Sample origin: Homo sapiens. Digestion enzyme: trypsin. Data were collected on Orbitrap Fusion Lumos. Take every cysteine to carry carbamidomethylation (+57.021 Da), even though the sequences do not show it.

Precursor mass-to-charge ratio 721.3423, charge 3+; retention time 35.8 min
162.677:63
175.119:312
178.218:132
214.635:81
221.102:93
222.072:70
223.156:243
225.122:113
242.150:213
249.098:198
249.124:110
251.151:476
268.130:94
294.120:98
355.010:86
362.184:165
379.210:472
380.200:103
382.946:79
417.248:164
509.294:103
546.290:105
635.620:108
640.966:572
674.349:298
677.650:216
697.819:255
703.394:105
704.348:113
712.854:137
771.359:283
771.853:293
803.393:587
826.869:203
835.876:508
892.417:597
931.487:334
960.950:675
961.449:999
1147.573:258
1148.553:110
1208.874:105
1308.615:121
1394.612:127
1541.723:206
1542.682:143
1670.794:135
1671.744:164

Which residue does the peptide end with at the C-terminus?
Arginine, R.

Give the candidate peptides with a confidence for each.
IQHLEFSCSEKEQEIER
Estimated confidence: very strong

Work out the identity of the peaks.
y1	175.119
y3	417.248
y4	546.290
y5	674.349
y6	803.393
y7	931.487
y9	1147.573
y11	1394.612
y11^2+	697.819
y12^2+	771.359
y13^2+	835.876
y14^2+	892.417
y15^2+	960.950
y15^3+	640.966
b2	242.150
b3	379.210
y13-18^2+	826.869
b2-17	225.122
b3-17	362.184
internal HL-28	223.156
internal HL	251.151
y15^2+ isotope	961.449